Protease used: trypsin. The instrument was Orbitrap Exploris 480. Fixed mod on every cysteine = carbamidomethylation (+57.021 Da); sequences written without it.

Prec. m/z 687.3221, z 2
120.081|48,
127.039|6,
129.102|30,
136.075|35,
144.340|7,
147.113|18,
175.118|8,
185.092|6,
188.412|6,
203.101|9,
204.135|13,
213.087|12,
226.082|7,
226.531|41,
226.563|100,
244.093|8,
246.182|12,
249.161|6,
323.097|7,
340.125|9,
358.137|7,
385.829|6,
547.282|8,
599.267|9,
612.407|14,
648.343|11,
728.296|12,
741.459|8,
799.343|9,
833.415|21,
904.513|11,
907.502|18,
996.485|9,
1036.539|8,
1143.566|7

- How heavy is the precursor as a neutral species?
  First m/z − 1.00728, then × 2: 1372.630 Da.

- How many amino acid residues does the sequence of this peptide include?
  11 residues long.

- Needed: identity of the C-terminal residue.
  Lysine (K).

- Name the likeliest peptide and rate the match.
  ETFYGQTWDVK
How sure: firm, 99%
Other possibilities: none close

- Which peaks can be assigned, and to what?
  120.081 [imm. F], 129.102 [y1-H2O], 136.075 [imm. Y], 147.113 [y1], 203.101 [a2], 213.087 [b2-H2O], 246.182 [y2], 547.282 [y4], 648.343 [y5], 833.415 [y7], 996.485 [y8], 1143.566 [y9]

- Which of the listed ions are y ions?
  y1, y2, y4, y5, y7, y8 and y9.

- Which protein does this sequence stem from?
  Gamma-butyrobetaine hydroxylase (DAEQUDRAFT_734026, A0A165KKW2, Daedalea quercina), residues 198 to 208 (not unique: other genes encoding it, 1).